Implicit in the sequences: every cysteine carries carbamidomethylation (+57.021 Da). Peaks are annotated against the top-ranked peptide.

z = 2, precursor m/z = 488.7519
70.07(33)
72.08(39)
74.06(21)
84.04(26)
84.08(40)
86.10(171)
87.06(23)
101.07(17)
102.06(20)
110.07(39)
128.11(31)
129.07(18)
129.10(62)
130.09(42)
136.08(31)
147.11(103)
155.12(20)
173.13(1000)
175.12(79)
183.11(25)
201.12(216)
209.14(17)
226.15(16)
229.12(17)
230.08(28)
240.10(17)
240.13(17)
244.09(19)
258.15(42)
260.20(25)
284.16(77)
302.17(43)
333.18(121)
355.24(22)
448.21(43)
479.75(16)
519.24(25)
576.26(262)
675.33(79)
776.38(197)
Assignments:
imm V	72.08
imm T	74.06
imm E-H2O	84.04
imm K-NH3	84.08
imm L/I	86.10
int(GA-CO)	101.07
imm E	102.06
int(GA)	129.07
y1-H2O+	129.10
y1-NH3+	130.09
y1+	147.11
a2+	173.13
b2-H2O+	183.11
b2+	201.12
int(GAD)	244.09
y2-H2O+	258.15
b3-H2O+	284.16
b3+	302.17
y3+	333.18
y4+	448.21
p-H2O++	479.75
y5+	519.24
y6+	576.26
y7+	675.33
y8+	776.38
Putative peptide: SITVGADGEK
Confidence: almost certain
Formula: C40H69N11O17
Monoisotopic mass: 975.4873 Da
Precursor error: +2.0 ppm
Explained intensity: 87%
Backbone bonds with an ion: 7 of 9
From protein: Small ribosomal subunit protein eS1 (rps-3A, P48154)
Specificity: one end was not made by the enzyme
Order not fixed by the main ion series: S1-I2, G8-E9

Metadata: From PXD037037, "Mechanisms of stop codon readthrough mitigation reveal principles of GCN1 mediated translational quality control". Species in the dataset: Caenorhabditis elegans and Homo sapiens. Proteolysis: trypsin. Which instrument and fragmentation? Q Exactive HF and HCD.